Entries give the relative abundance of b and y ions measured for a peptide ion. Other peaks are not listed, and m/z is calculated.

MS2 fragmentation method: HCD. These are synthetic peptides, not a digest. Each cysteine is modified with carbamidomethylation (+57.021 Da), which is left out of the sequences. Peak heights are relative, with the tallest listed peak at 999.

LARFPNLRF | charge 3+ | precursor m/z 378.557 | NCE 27
- (510.791 999) y8²⁺
- (475.272 140) y7²⁺
- (166.086 100) y1
- (488.298 70) b4
- (435.271 60) y3
- (549.314 50) y4
- (646.367 40) y5
- (341.230 30) b3
- (322.187 20) y2
- (699.394 20) b6
- (793.436 20) y6

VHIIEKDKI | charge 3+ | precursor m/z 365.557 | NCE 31
- (237.135 999) b2
- (350.219 559) b3
- (745.445 480) y6
- (632.361 450) y5
- (260.197 240) y2
- (375.224 230) y3
- (503.319 220) y4
- (498.298 130) y8²⁺
- (132.102 120) y1
- (463.303 80) b4
- (858.529 50) y7
- (429.768 30) y7²⁺

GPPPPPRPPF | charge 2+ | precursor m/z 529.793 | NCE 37
- (904.504 999) y8
- (807.451 799) y7
- (155.081 569) b2
- (710.398 330) y6
- (404.229 140) y7²⁺
- (252.134 100) b3
- (355.703 100) y6²⁺
- (613.346 100) y5
- (452.756 70) y8²⁺
- (360.192 60) y3
- (349.187 40) b4
- (516.293 20) y4
- (263.139 10) y2

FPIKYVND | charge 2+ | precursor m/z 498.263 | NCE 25
- (424.729 999) y7²⁺
- (751.398 280) y6
- (848.451 210) y7
- (248.088 130) y2
- (245.128 120) b2
- (748.439 120) b6
- (638.314 110) y5
- (134.045 70) y1
- (431.745 60) b7²⁺
- (862.482 60) b7
- (358.213 50) b3
- (486.307 20) b4
- (510.219 20) y4
- (649.371 20) b5
- (376.203 10) y6²⁺